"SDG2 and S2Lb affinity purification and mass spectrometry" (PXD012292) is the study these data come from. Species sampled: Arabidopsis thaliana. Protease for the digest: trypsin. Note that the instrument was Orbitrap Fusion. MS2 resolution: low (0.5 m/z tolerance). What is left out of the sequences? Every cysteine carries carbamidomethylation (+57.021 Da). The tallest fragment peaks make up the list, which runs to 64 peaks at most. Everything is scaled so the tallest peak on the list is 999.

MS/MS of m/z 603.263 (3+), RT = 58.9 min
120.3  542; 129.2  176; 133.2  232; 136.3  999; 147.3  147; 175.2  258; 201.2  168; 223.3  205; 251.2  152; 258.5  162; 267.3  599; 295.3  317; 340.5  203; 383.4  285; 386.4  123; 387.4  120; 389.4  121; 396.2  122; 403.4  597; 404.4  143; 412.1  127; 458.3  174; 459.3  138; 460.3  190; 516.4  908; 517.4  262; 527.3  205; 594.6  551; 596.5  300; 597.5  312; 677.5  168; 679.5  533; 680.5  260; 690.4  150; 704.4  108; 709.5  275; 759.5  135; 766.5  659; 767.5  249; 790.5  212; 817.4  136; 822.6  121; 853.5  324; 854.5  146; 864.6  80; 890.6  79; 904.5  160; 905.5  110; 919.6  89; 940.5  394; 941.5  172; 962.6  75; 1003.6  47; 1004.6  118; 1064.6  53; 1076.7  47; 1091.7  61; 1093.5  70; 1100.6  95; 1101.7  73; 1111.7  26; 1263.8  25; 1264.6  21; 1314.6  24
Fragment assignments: 120.3 Imm-F, 136.3 Imm-Y, 175.2 y1+, 267.3 a2+, 295.3 b2+, 340.5 y5++, 386.4 y3-NH3+, 403.4 y3+, 404.4 y3+ isotope, 458.3 b3+, 516.4 y4+, 517.4 y4+ isotope, 527.3 b4-H2O+, 597.5 prec-H2O+++, 679.5 y5+, 680.5 y5+ isotope, 690.4 b5-H2O+, 766.5 y6+, 767.5 y6+ isotope, 817.4 b13++, 853.5 y7+, 854.5 y7+ isotope, 940.5 y8+, 941.5 y8+ isotope, 1100.6 y9+, 1101.7 y9+ isotope, 1263.8 y10+, 1264.6 y10+ isotope
ID: FFYSYCSSSYLNNR (0.99)
Chemical formula: C82H110N20O25S
Matched intensity: 63%
Bonds covered: 11 of 13
Protein: Acetyl-coenzyme A carboxylase carboxyl transferase subunit beta, chloroplastic (accD, P56765)
Position in protein: 117-130
Taxon: Arabidopsis thaliana
Order not shown by the fragments: none